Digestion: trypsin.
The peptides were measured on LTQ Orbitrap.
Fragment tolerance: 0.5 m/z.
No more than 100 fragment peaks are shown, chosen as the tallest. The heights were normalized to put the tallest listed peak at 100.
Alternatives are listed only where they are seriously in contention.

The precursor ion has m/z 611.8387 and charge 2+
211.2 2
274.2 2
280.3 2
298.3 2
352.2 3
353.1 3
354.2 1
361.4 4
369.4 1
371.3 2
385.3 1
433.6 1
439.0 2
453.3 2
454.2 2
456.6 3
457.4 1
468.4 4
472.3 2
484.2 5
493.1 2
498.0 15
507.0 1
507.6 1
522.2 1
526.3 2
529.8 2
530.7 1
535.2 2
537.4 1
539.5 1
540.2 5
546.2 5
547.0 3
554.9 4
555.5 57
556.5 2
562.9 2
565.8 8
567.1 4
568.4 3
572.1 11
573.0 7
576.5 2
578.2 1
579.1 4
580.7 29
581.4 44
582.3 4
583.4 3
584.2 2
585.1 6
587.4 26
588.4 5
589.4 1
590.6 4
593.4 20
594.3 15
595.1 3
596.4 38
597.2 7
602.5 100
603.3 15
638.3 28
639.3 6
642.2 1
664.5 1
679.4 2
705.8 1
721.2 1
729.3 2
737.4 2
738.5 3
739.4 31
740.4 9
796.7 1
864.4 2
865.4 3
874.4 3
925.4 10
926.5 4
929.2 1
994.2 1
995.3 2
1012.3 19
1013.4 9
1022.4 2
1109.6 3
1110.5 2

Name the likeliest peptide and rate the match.
1. IPSWTGPGFVR[+6.0201] - 99%

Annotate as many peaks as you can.
581.4 is y5, 638.3 is y6, 739.4 is y7, 925.4 is y8, 1012.3 is y9, 1109.6 is y10, 555.5 is y10++, 585.1 is b5, 995.3 is y9-NH3, 498.0 is y9-H2O++, 602.5 is prec-H2O++, 582.3 is y5 isotope, 639.3 is y6 isotope, 740.4 is y7 isotope, 926.5 is y8 isotope, 1013.4 is y9 isotope, 1110.5 is y10 isotope

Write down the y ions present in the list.
y5, y6, y7, y8, y9 and y10.

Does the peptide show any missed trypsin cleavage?
No, none.